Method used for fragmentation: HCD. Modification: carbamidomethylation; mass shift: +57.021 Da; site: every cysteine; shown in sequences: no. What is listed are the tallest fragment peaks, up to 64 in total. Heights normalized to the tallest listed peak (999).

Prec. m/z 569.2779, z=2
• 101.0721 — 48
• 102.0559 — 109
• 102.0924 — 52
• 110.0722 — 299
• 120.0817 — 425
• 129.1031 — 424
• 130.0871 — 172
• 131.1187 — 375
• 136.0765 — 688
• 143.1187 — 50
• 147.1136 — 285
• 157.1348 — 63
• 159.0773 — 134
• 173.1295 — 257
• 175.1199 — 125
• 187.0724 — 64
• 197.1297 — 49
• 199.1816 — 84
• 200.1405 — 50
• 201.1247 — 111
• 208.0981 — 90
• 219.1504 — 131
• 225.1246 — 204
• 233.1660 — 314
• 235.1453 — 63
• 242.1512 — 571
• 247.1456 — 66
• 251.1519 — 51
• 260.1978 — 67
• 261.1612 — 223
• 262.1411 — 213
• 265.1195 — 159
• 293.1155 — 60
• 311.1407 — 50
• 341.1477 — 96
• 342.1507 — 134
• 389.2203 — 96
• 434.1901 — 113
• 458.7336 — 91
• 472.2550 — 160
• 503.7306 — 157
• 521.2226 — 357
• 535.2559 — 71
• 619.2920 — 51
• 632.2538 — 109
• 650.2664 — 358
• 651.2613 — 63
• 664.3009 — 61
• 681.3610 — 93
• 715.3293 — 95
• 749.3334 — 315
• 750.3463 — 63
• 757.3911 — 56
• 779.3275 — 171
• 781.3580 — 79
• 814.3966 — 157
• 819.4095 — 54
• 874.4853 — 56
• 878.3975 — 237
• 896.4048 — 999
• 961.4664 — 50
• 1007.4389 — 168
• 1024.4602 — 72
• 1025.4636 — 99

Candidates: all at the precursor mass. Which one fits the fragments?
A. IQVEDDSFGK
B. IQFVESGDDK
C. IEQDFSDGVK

The answer is B. Matched b and y ions by option: 4 for A, 10 for B and 2 for C.

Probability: 99%
Ions assigned: 101.0721 -> imm(Q), 102.0559 -> imm(E), 120.0817 -> imm(F), 129.1031 -> y1-H2O, 130.0871 -> y1-NH3, 147.1136 -> y1, 219.1504 -> FV-CO internal, 225.1246 -> b2-NH3, 242.1512 -> b2, 247.1456 -> FV internal, 262.1411 -> y2, 389.2203 -> b3, 434.1901 -> y4, 503.7306 -> y9-H2O^2, 521.2226 -> y5, 632.2538 -> y6-H2O, 650.2664 -> y6, 749.3334 -> y7, 878.3975 -> y8-H2O, 896.4048 -> y8, 1007.4389 -> y9-NH3, 1024.4602 -> y9